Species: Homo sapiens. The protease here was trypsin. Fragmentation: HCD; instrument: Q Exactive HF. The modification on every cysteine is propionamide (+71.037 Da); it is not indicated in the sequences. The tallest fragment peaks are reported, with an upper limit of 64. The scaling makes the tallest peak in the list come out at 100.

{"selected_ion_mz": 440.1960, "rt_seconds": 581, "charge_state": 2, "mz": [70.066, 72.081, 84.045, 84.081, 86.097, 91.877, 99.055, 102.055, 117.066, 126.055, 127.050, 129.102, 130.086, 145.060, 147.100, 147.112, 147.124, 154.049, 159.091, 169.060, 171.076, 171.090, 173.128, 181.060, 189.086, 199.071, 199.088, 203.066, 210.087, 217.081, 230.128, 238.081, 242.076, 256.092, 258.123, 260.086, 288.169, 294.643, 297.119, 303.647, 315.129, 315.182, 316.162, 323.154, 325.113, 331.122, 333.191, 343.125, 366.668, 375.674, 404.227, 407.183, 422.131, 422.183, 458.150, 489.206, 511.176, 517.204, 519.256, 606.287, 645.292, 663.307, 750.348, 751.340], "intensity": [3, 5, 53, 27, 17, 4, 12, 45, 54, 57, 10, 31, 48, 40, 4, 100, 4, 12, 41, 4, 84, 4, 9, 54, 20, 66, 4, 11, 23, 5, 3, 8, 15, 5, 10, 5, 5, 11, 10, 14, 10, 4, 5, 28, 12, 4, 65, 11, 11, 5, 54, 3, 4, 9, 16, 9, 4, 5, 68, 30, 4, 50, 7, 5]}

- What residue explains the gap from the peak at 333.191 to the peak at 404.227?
  A gap of 71.036 fits alanine (A), residue mass 71.037.

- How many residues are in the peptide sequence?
  It has 8 residues.

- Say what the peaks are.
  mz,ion
147.112,y1
333.191,y2
404.227,y3
519.256,y4
606.287,y5
303.647,y5++
663.307,y6
375.674,y7++
217.081,b2
129.102,y1-H2O
130.086,y1-NH3
315.182,y2-H2O
316.162,y2-NH3
294.643,y5-H2O++
645.292,y6-H2O
323.154,y6-H2O++
366.668,y7-H2O++
199.071,b2-H2O
256.092,b3-H2O
343.125,b4-H2O
458.150,b5-H2O
102.055,a1
189.086,a2
117.066,int. SG-CO
127.050,int. SG-H2O
145.060,int. SG
203.066,int. SD
230.128,int. AW-CO
242.076,int. GSD-H2O
258.123,int. AW
260.086,int. GSD
331.122,int. GSDA
84.045,immonium E-H2O
84.081,immonium K-NH3
159.091,immonium W

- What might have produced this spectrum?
  ESGSDAWK
Estimated probability: 0.99
Competing matches: none found

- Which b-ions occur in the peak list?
  b2.

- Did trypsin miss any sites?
  None.

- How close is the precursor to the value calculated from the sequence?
  The error is +0.5 ppm relative to the theoretical m/z of 440.1958.